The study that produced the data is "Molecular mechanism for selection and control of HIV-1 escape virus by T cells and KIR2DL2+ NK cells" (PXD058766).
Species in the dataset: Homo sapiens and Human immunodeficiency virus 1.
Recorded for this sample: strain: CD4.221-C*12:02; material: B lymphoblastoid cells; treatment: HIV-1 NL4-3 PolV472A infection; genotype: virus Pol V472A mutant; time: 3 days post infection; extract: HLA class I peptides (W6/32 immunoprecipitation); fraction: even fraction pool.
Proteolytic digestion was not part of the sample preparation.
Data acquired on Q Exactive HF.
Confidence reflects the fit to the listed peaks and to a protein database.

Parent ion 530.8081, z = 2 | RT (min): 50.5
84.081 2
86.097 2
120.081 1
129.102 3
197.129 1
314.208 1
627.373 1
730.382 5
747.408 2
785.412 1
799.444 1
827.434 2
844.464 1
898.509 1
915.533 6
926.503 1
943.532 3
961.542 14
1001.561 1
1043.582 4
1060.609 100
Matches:
1. RARFICPVV	0.90
Molecular formula: C48H81N15O10S; Theoretical neutral mass: 1059.6012 Da; Share of listed intensity explained: 81%; Protein match: Replication termination factor 2 (RTF2, Q9BY42); Protein's organism: Homo sapiens; Precursor neutral mass: 1059.602 Da
Peak assignments: Imm-L/I at 86.10, Imm-F at 120.08, y3 at 314.21, b5-NH3 at 627.37, b6-NH3 at 730.38, b6 at 747.41, b7-NH3 at 827.43, b7 at 844.46, a8 at 915.53, b8-NH3 at 926.50, b8 at 943.53, parent at 1060.61